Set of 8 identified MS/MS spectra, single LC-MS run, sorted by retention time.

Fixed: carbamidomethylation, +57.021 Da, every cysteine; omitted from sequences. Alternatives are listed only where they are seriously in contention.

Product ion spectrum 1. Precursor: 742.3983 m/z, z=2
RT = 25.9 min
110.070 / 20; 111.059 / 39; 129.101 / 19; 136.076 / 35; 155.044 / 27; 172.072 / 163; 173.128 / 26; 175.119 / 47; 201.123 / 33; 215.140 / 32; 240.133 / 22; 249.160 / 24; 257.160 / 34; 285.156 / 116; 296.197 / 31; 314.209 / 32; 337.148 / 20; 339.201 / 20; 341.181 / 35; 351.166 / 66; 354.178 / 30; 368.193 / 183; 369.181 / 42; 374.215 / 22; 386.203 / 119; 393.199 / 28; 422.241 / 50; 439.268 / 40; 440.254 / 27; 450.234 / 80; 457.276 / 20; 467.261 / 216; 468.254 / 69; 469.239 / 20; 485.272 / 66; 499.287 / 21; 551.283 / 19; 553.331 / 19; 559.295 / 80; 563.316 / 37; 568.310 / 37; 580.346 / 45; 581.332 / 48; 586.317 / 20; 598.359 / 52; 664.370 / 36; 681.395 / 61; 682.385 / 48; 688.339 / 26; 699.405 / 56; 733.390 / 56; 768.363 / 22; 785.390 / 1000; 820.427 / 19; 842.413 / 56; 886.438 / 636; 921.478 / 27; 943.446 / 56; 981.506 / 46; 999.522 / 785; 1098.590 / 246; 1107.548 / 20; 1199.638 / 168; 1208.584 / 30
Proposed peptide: GNLTVLTPEGQAQR
Match confidence: 99%
Could also be: none close
Chemical formula: C62H106N20O22
Monoisotopic mass: 1482.7791 Da
Precursor error: +2.0 ppm
Precursor neutral mass: 1482.782 Da
Annotation: b2-NH3 at 155.04, b2 at 172.07, int(TV-CO) at 173.13, y1 at 175.12, int(TV) at 201.12, int(LT) at 215.14, a3 at 257.16, b3 at 285.16, int(LTV-H2O) at 296.20, int(LTV) at 314.21, b4-H2O at 368.19, b4-NH3 at 369.18, y3 at 374.22, b4 at 386.20, y7²⁺ at 393.20, a5 at 457.28, b5-H2O at 467.26, b5 at 485.27, y5 at 559.30, b6-H2O at 580.35, b6-NH3 at 581.33, b6 at 598.36, b7-H2O at 681.40, y6 at 688.34, b7 at 699.41, precursor-H2O²⁺ at 733.39, y7-NH3 at 768.36, y7 at 785.39, y8 at 886.44, y9-H2O at 981.51, y9 at 999.52, y10 at 1098.59, y11 at 1199.64

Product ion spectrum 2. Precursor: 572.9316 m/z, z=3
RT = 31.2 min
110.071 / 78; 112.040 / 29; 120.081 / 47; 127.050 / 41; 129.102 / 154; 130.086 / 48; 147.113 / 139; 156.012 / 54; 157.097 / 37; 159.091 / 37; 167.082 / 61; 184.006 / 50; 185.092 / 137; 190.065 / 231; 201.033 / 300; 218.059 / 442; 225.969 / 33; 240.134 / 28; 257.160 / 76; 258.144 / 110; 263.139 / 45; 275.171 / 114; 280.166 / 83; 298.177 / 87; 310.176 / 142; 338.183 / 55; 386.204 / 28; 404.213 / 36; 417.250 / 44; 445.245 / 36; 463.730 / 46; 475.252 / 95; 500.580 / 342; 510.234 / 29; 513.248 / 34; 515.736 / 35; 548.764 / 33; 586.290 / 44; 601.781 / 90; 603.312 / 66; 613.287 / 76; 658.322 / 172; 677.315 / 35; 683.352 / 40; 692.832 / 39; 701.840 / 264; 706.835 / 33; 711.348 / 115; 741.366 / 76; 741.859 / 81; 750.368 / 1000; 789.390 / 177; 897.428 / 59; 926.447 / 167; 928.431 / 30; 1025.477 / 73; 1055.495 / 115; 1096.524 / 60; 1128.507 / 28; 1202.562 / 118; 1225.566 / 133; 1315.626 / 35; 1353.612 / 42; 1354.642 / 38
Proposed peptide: GCPSLFEHWQAEQK
Match confidence: 99%
Could also be: none close
Chemical formula: C76H109N21O23S
Monoisotopic mass: 1715.7726 Da
Precursor error: +0.2 ppm
Precursor neutral mass: 1715.773 Da
Annotation: imm. H at 110.07, imm. F at 120.08, y1-H2O at 129.10, y1-NH3 at 130.09, y1 at 147.11, int(PS-CO) at 157.10, imm. W at 159.09, int(PS-H2O) at 167.08, int(PS) at 185.09, a2 at 190.07, b2 at 218.06, y2-H2O at 257.16, y2-NH3 at 258.14, y2 at 275.17, int(PSL-H2O) at 280.17, int(PSL) at 298.18, y3-H2O at 386.20, y3 at 404.21, int(PSLF) at 445.25, y7²⁺ at 463.73, y4 at 475.25, y12³⁺ at 500.58, y5-NH3 at 586.29, y9²⁺ at 601.78, y5 at 603.31, y10²⁺ at 658.32, y11-H2O²⁺ at 692.83, y11²⁺ at 701.84, int(PSLFEH) at 711.35, y12-H2O²⁺ at 741.37, y12-NH3²⁺ at 741.86, y12²⁺ at 750.37, y6 at 789.39, y7 at 926.45, y8 at 1055.50, y9 at 1202.56

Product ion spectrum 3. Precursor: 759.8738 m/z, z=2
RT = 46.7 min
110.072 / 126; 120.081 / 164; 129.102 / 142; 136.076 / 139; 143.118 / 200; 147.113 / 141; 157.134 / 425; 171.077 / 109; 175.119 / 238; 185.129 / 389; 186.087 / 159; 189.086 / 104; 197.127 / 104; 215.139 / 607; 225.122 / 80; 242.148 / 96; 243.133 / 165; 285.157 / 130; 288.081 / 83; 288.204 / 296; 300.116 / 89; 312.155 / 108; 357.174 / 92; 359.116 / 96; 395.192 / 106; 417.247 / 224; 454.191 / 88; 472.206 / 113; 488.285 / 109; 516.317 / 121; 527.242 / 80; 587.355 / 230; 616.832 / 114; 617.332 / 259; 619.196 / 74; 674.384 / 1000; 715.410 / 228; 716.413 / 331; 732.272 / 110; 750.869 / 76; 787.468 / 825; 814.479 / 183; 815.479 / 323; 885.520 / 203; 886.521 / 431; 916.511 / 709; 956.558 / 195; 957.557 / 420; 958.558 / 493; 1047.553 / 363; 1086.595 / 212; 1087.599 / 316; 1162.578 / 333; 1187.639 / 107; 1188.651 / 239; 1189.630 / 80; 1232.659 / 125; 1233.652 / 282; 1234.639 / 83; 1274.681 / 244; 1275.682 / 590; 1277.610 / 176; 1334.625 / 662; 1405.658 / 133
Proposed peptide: LAGDDMEISAVELR
Match confidence: 99%
Could also be: none close
Chemical formula: C63H107N17O24S
Monoisotopic mass: 1517.7396 Da
Precursor error: -4.3 ppm
Precursor neutral mass: 1517.733 Da
Annotation: a2 at 157.13, y1 at 175.12, b2 at 185.13, int(EI-CO) at 215.14, int(EI-H2O) at 225.12, b3 at 242.15, int(EI) at 243.13, int(GDD) at 288.08, y2 at 288.20, b4 at 357.17, y3 at 417.25, b5-H2O at 454.19, b5 at 472.21, y4 at 516.32, y5 at 587.36, y6 at 674.38, precursor-H2O²⁺ at 750.87, y7 at 787.47, y8 at 916.51, y9 at 1047.55, y10 at 1162.58, y11 at 1277.61, y12 at 1334.63, y13 at 1405.66

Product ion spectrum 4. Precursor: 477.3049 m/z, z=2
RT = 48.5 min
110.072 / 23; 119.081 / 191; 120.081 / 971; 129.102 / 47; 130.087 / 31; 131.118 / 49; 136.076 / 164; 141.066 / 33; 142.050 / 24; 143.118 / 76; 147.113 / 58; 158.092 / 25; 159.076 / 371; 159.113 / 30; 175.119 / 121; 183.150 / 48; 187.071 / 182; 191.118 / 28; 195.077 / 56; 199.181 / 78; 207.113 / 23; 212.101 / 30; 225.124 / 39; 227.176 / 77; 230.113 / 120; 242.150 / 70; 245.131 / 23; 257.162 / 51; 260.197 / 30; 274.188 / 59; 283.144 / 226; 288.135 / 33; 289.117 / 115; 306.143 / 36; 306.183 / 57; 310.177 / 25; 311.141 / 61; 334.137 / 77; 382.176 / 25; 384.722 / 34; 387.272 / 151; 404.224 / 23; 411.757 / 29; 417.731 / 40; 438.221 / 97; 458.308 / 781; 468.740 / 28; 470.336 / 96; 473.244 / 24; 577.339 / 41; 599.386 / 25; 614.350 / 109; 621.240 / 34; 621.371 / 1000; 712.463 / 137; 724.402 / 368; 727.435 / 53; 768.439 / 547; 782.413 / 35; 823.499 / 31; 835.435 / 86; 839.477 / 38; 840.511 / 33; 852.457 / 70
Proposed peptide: LQLEPIIK
Match confidence: 90%
Could also be: none close
Chemical formula: C45H80N10O12
Monoisotopic mass: 952.5957 Da
Precursor error: -0.5 ppm
Precursor neutral mass: 952.595 Da
Annotation: y1-H2O at 129.10, y1-NH3 at 130.09, y1 at 147.11, b2-NH3 at 225.12, b2 at 242.15, y2 at 260.20, y7-H2O²⁺ at 411.76, y4 at 470.34, y5 at 599.39, y6 at 712.46, y7-NH3 at 823.50, y7 at 840.51

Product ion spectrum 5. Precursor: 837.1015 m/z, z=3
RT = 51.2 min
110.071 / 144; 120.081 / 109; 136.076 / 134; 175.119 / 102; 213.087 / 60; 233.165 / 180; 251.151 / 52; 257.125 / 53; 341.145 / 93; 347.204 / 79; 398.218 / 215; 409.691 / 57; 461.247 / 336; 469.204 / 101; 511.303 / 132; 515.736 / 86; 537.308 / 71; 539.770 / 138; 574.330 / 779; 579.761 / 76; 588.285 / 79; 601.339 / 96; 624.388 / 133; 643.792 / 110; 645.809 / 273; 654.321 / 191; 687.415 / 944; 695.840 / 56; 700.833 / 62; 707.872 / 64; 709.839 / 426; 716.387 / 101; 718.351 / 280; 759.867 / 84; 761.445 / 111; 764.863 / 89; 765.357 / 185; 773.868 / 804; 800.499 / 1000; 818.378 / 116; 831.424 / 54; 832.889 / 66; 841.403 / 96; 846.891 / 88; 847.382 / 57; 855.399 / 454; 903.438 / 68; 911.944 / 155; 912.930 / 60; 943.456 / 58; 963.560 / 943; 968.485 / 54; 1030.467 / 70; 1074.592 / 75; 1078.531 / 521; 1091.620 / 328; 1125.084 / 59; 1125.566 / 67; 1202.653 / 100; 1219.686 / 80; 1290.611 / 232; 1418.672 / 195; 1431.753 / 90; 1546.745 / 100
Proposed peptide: FIHLLHSDDPDQQYLILNTAR
Match confidence: 99%
Could also be: none close
Chemical formula: C113H173N31O34
Monoisotopic mass: 2508.2761 Da
Precursor error: +2.6 ppm
Precursor neutral mass: 2508.283 Da
Annotation: imm. H at 110.07, imm. F at 120.08, imm. Y at 136.08, y1 at 175.12, int(DP) at 213.09, a2 at 233.17, int(IH) at 251.15, int(QQ) at 257.13, int(PDQ) at 341.15, y3 at 347.20, b3 at 398.22, y4 at 461.25, int(PDQQ) at 469.20, b4 at 511.30, y9-H2O²⁺ at 537.31, b9²⁺ at 539.77, y5 at 574.33, y10-H2O²⁺ at 601.34, b5 at 624.39, b11²⁺ at 645.81, y6 at 687.42, b12-H2O²⁺ at 700.83, y12-NH3²⁺ at 707.87, b12²⁺ at 709.84, y12²⁺ at 716.39, b6 at 761.45, b13-H2O²⁺ at 764.86, b13-NH3²⁺ at 765.36, b13²⁺ at 773.87, y7 at 800.50, b14-NH3²⁺ at 846.89, b14²⁺ at 855.40, b15²⁺ at 911.94, y16²⁺ at 943.46, y8 at 963.56, b16²⁺ at 968.49, y9-NH3 at 1074.59, b9 at 1078.53, y9 at 1091.62, y10-NH3 at 1202.65, y10 at 1219.69, b11 at 1290.61, b12 at 1418.67, y12 at 1431.75

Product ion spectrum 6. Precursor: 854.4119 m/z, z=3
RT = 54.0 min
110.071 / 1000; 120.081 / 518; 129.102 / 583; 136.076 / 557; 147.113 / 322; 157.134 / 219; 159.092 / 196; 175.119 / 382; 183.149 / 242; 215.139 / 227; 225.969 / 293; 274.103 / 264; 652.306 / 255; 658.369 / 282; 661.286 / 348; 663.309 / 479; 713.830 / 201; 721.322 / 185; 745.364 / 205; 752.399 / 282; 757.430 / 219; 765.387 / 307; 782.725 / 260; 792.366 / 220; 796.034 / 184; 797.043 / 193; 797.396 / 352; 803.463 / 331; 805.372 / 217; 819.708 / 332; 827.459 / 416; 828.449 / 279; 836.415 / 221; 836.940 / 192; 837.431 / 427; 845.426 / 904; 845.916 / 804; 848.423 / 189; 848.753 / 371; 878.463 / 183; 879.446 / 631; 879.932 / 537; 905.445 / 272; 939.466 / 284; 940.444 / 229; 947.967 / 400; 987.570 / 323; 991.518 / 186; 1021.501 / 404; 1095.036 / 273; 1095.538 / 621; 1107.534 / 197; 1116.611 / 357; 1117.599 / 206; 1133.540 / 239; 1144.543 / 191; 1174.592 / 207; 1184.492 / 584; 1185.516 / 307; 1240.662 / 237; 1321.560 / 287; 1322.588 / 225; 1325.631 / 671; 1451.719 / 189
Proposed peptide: GDTVFFHPLLIHGSGMNETEGFR
Match confidence: 90%
Could also be: none close
Chemical formula: C115H169N31O34S
Monoisotopic mass: 2560.2169 Da
Precursor error: -1.2 ppm
Precursor neutral mass: 2560.214 Da
Annotation: imm. H at 110.07, imm. F at 120.08, y1 at 175.12, b3 at 274.10, y12²⁺ at 661.29, y6-NH3 at 721.32, b14-H2O²⁺ at 752.40, y17²⁺ at 947.97, y18²⁺ at 1021.50, y19²⁺ at 1095.04, y19²⁺ iso1 at 1095.54, y11 at 1184.49, y12 at 1321.56

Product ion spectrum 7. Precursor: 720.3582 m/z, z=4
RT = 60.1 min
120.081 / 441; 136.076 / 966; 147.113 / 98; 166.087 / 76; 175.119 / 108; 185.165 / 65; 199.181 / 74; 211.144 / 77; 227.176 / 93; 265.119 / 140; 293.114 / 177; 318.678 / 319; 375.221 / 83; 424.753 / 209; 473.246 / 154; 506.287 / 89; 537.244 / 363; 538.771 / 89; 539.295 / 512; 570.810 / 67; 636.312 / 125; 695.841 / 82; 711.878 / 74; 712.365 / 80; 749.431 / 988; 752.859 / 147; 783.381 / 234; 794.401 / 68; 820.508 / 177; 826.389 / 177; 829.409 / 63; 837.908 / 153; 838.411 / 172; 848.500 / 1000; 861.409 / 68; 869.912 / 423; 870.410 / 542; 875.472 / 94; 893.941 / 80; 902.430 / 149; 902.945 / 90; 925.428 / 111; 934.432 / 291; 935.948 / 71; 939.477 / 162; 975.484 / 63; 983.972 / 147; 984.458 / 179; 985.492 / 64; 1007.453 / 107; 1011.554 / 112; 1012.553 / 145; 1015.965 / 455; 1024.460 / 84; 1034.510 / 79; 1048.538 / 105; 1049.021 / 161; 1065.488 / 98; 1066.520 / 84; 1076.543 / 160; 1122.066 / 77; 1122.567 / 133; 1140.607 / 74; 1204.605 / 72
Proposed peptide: RPEGVPLVYESFNWQHGVFVGASM(ox)R
Match confidence: 99%
Could also be: none close
Chemical formula: C131H192N36O36S
Monoisotopic mass: 2877.4021 Da
Precursor error: +0.6 ppm
Precursor neutral mass: 2877.404 Da
Annotation: imm. F at 120.08, imm. Y at 136.08, y1 at 175.12, int(PL) at 211.14, int(YE-CO) at 265.12, int(YE) at 293.11, b6²⁺ at 318.68, b7²⁺ at 375.22, b8²⁺ at 424.75, y5-CH4SO at 473.25, b9²⁺ at 506.29, y5 at 537.24, y10²⁺ at 538.77, b5 at 539.30, b10²⁺ at 570.81, y6 at 636.31, y12²⁺ at 695.84, b7 at 749.43, y13²⁺ at 752.86, y7 at 783.38, y14-CH4SO²⁺ at 794.40, a8 at 820.51, y14²⁺ at 826.39, b14-NH3²⁺ at 829.41, b14²⁺ at 837.91, b14²⁺ iso1 at 838.41, b8 at 848.50, y15-NH3²⁺ at 861.41, y15²⁺ at 869.91, y15²⁺ iso1 at 870.41, y9-CH4SO at 875.47, y16-CH4SO²⁺ at 902.43, y16-H2O²⁺ at 925.43, y16²⁺ at 934.43, y9 at 939.48, y17-CH4SO²⁺ at 983.97, y17-NH3²⁺ at 1007.45, b9 at 1011.55, y17²⁺ at 1015.97, b18²⁺ at 1048.54, y18²⁺ at 1065.49, y10 at 1076.54, b19²⁺ at 1122.07, b19²⁺ iso1 at 1122.57, b10 at 1140.61, y11 at 1204.61

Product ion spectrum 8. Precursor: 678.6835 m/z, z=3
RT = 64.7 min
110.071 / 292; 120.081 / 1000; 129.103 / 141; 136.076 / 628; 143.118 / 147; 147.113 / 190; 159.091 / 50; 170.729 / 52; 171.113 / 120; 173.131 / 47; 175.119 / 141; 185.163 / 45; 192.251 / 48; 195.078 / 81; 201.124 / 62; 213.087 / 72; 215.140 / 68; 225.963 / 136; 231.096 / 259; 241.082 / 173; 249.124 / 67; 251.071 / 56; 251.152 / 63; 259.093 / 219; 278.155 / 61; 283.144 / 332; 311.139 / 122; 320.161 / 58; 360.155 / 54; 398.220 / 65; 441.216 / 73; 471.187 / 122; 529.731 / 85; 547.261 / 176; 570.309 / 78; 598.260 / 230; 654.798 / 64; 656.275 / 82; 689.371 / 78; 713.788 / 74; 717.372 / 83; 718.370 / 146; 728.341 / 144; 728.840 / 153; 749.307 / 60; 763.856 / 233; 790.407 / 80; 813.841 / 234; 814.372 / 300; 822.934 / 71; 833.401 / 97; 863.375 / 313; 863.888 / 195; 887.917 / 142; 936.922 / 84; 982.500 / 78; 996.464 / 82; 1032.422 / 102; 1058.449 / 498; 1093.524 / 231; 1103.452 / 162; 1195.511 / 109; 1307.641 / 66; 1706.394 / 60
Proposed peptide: AVSELAGVTLPYDSLDEVR
Match confidence: 90%
Could also be: none close
Chemical formula: C89H144N22O32
Monoisotopic mass: 2033.0317 Da
Precursor error: -1.5 ppm
Precursor neutral mass: 2033.029 Da
Annotation: imm. Y at 136.08, a2 at 143.12, b2 at 171.11, y1 at 175.12, y9²⁺ at 547.26, y6 at 718.37, y7 at 833.40, y8 at 996.46, y9 at 1093.52, y11 at 1307.64

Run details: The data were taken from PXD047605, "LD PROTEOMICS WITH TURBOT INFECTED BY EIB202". Species of origin: Scophthalmus maximus. The sample: material: liver lipid droplets; time: 48 hours post-injection; treatment: PBS injection (control). The digestion used trypsin. Acquisition: HCD on Q Exactive HF.